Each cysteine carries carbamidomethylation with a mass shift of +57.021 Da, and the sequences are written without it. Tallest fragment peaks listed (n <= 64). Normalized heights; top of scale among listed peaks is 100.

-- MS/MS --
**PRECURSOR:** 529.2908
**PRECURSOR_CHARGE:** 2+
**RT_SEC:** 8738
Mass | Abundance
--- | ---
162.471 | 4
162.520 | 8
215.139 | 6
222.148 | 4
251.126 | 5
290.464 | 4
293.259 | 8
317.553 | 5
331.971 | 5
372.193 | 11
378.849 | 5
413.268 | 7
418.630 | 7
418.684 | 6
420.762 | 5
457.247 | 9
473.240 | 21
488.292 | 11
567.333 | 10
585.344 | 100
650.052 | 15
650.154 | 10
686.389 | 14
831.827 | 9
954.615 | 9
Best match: (pyro)-QFLTPPMLK (0.90)
PTMs: cyclisation to pyroglutamate on the N-terminus
Theoretical neutral mass: 1056.5678 Da
Precursor error: -0.7 ppm
Stretches of unproven order: Q1-L3, P6-K9
Fragment matches: 215.139 internal LT; 372.193 b3; 473.240 b4; 488.292 y4; 585.344 y5; 686.389 y6

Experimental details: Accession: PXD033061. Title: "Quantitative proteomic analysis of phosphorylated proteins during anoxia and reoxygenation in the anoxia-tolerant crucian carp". The sample material stems from Carassius carassius. Conditions of this sample: material: brain; extract: phosphopeptides (TiO2 enrichment). The digestion used trypsin. Source instrument: Q Exactive.